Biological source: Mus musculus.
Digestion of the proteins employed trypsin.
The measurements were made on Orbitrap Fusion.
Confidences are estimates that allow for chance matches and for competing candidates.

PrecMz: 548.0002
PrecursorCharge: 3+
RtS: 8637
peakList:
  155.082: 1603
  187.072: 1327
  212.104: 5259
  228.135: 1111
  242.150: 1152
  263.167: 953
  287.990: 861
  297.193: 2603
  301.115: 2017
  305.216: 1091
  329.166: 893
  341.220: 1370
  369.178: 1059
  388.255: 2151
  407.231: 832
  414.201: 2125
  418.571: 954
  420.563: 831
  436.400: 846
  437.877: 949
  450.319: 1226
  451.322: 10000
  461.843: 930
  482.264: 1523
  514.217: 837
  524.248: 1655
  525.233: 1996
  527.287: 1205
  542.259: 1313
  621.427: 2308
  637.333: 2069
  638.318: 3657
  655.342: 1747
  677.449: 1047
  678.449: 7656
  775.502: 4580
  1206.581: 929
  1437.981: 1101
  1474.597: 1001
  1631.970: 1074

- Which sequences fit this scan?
  QIGENLIVPGGIK[+304.2071]
Confidence: high

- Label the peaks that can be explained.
  451.322 [y1], 621.427 [y3], 678.449 [y4], 775.502 [y5], 388.255 [y5²⁺], 242.150 [b2], 542.259 [b5], 655.342 [b6], 524.248 [b5-H2O], 525.233 [b5-NH3], 637.333 [b6-H2O], 638.318 [b6-NH3], 155.082 [int(PG)], 187.072 [int(GE)], 212.104 [int(PGG)], 228.135 [int(NL)], 301.115 [int(GEN)], 341.220 [int(NLI)], 414.201 [int(IGEN)], 305.216 [intact tag]

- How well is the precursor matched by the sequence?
  Calculation gives m/z 548.0001, hence an error of +0.1 ppm.

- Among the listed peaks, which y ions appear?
  y1, y3, y4 and y5.

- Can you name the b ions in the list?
  b2, b5 and b6.